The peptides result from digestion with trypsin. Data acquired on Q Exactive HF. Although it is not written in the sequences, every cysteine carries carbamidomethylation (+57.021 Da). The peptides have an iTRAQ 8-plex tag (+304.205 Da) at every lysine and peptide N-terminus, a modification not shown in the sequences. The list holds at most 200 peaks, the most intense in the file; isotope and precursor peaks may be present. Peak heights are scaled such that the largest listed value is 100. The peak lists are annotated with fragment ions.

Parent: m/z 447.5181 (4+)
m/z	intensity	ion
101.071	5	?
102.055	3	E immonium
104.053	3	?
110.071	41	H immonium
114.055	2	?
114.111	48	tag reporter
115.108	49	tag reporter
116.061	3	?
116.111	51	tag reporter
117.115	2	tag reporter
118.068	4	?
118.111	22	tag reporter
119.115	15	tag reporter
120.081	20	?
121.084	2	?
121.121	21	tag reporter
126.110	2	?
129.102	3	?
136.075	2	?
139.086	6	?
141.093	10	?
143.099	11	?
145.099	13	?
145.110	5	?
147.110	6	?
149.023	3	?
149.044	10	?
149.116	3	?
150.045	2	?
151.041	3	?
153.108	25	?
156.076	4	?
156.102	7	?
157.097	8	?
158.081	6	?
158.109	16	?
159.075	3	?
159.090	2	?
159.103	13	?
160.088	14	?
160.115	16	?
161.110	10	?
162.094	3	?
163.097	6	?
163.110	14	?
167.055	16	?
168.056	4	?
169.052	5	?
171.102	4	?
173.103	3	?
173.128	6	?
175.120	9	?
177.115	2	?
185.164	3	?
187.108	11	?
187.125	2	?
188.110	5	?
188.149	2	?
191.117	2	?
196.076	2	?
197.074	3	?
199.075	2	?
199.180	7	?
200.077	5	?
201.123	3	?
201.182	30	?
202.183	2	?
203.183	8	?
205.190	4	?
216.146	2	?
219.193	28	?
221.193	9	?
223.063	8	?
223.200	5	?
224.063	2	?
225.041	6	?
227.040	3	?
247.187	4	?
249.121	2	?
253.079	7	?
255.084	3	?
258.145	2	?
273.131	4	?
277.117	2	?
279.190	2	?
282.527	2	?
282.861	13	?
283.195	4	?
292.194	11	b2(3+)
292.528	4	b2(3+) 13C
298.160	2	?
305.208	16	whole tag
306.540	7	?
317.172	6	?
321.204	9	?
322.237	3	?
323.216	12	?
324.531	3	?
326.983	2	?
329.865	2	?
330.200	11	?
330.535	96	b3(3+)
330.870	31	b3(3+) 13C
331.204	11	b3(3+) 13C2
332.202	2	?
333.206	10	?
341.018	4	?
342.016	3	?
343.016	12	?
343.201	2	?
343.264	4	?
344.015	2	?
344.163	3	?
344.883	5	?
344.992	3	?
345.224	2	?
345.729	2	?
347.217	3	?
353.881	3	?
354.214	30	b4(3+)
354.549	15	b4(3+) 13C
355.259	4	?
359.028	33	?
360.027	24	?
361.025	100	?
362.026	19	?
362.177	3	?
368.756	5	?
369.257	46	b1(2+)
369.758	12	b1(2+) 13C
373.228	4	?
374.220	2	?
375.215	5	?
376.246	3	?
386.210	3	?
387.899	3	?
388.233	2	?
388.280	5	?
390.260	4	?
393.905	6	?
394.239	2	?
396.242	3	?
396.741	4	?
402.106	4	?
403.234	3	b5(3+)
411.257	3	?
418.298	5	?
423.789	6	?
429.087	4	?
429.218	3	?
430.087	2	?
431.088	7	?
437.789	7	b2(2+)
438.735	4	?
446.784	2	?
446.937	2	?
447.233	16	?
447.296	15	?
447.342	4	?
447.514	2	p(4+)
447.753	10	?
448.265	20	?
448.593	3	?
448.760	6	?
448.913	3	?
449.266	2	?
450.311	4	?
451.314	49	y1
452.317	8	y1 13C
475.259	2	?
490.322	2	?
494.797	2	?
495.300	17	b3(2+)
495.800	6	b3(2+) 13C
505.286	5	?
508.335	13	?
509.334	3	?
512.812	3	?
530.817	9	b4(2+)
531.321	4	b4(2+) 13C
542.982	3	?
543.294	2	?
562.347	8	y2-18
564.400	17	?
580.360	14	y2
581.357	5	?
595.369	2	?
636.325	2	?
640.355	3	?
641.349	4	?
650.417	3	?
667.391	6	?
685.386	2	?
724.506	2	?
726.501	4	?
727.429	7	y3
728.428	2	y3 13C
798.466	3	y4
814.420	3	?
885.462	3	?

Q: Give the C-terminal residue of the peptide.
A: Residue: lysine (K).

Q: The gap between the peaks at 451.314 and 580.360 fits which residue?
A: gap=129.046; residue=glutamate (E); residue mass=129.043

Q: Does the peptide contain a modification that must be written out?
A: The answer is no.

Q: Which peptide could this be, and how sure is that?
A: KHDAFEK
Match confidence: high, 95%

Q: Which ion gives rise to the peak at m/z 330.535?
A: The peak at m/z 330.535 is the ion b3(3+), which here means the first 3 residues (KHD), charge 3+.

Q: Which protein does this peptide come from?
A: Putative spectrin beta chain, non-erythrocytic 2 isoform X1 (C7M84_022168, A0A423U7J3), residues 2030 to 2036 (shared; other genes: 1).